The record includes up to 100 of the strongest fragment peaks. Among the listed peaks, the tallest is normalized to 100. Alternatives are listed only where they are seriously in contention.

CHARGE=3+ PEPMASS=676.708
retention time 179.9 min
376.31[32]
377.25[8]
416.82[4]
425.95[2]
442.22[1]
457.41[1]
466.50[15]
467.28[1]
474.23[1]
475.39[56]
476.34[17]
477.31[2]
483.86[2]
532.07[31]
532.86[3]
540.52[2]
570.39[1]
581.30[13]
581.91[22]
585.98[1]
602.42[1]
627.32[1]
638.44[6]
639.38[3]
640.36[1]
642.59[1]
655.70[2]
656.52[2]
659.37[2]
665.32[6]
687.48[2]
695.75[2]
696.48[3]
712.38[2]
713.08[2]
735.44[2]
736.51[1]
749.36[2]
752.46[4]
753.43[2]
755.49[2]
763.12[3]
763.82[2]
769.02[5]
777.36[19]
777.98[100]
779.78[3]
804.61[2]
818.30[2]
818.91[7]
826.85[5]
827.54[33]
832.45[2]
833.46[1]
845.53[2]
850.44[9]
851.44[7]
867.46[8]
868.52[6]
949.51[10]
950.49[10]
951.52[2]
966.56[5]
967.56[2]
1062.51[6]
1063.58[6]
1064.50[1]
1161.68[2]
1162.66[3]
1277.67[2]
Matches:
* (tmt)-EN(deam)GAFTVLVDNYVK(tmt) (95%)
PTMs: a TMT 6/10/11-plex tag on the N-terminus, deamidation on N2 and a TMT 6/10/11-plex tag on K14; Calculated mass: 2027.0981 Da; Matched intensity: 67%; Protein match: Isoleucine--tRNA ligase, cytoplasmic (IARS1, P41252); Taxon: Homo sapiens
Ion assignments:
y12(2+)	777.98
y2	475.39
y1	376.31
b8(2+)	532.07
b12(2+)	777.36
y2 M+1	476.34
b7-18(2+)	466.50
b9(2+)	581.30
b7	949.51
b6	850.44
y1 M+1	377.25
y5	867.46
y3	638.44
b8	1062.51
y6	966.56
y4	752.46
y3 M+1	639.38
y6 M+1	967.56
y7(2+)	540.52
b5	749.36
y4 M+1	753.43
b9	1161.68

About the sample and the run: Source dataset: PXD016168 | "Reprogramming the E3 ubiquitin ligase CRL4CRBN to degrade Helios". The sample was obtained from Homo sapiens. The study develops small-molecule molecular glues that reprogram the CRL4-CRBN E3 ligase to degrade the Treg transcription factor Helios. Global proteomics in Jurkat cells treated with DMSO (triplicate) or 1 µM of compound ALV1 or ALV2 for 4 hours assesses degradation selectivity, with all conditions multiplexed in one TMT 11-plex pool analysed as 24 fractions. Recorded for this sample: run type: fraction series; strain: Jurkat; material: cells; health: T-cell acute lymphoblastic leukemia cell line; time: 4 hours; tmt channels: vehicle (DMSO) x3, ALV1 1 µM, ALV2 1 µM; fraction: 3. Digested with trypsin. Fragmentation by CID; spectra measured on Orbitrap Fusion Lumos. Fragments were measured at unit resolution, so match them within 0.5 m/z.